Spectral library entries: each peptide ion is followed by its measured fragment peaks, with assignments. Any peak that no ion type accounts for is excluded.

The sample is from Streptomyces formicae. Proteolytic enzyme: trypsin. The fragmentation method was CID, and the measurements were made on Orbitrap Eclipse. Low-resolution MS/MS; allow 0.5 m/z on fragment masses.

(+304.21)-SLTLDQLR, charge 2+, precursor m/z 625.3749
(392.23 52) (b1)
(398.24 72) (y3-H2O)
(416.24 752) (y3)
(505.35 64) (b2)
(531.29 31) (y4)
(588.33 21) (b3-H2O)
(606.37 89) (b3)
(616.42 307) (precursor-H2O²⁺)
(644.39 26) (y5)
(719.49 103) (b4)
(745.39 58) (y6)
(834.47 999) (b5)
(835.46 84) (b5+i)
(858.51 72) (y7)
(859.51 22) (y7+i)
(945.53 40) (b6-NH3)
(962.55 129) (b6)
(1047.60 20) (a7)
(1075.61 143) (b7)
(1076.51 29) (b7+i)
Conf.: 99%

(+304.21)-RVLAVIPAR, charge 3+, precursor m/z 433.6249
(175.06 199) (y1)
(231.08 97) (b1²⁺)
(280.67 32) (b2²⁺)
(326.12 107) (y3-NH3)
(337.25 59) (b3²⁺)
(343.13 269) (y3)
(372.76 86) (b4²⁺)
(422.26 194) (b5²⁺)
(456.30 139) (y4)
(478.85 643) (b6²⁺)
(527.31 169) (b7²⁺)
(543.27 158) (b2-NH3)
(555.39 182) (y5)
(562.87 999) (b8²⁺)
(626.40 176) (y6)
(627.36 27) (y6+i)
(656.44 54) (b3-NH3)
(727.50 107) (b4-NH3)
(728.49 34) (b4-NH3+i)
(739.51 52) (y7)
(826.56 67) (b5-NH3)
(827.55 13) (b5-NH3+i)
(838.60 54) (y8)
(839.45 24) (y8+i)
(843.48 34) (b5)
(844.63 11) (b5+i)
(956.71 22) (b6)
Conf.: 99%

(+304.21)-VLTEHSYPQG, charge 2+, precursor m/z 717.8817
(284.12 53) (y3-NH3)
(301.14 490) (y3)
(404.33 40) (b1)
(464.21 84) (y4)
(477.28 120) (b6-H2O²⁺)
(486.26 116) (b6²⁺)
(517.31 23) (b2)
(558.79 270) (b7-H2O²⁺)
(567.75 156) (b7²⁺)
(680.43 260) (b9²⁺)
(688.21 36) (y6)
(708.88 285) (precursor-H2O²⁺)
(747.49 52) (b4)
(884.53 125) (b5)
(953.55 23) (b6-H2O)
(971.58 176) (b6)
(972.52 16) (b6+i)
(1031.42 38) (y9)
(1106.64 51) (a7)
(1116.64 377) (b7-H2O)
(1117.48 23) (b7-H2O+i)
(1134.61 999) (b7)
(1135.67 122) (b7+i)
Conf.: 99%

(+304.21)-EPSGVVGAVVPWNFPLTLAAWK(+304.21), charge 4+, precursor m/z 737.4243
(451.34 427) (y1)
(452.34 86) (y1+i)
(465.77 175) (b7²⁺)
(501.29 390) (b8²⁺)
(550.85 793) (b9²⁺)
(600.38 999) (b3-H2O or b10²⁺)
(637.41 442) (y2)
(638.45 112) (y2+i)
(675.51 50) (b4)
(708.46 123) (y3)
(709.48 42) (y3+i)
(774.42 61) (b5)
(775.36 23) (b5+i)
(779.54 38) (y4)
(873.55 54) (b6)
(874.99 750) (y12²⁺)
(924.04 146) (y13²⁺)
(1001.69 28) (b8)
(1100.62 42) (b9)
(1101.65 26) (b9+i)
(1111.61 163) (b19-H2O²⁺ or b19-NH3²⁺)
(1199.70 92) (b10)
(1200.73 51) (b10+i)
Conf.: 99%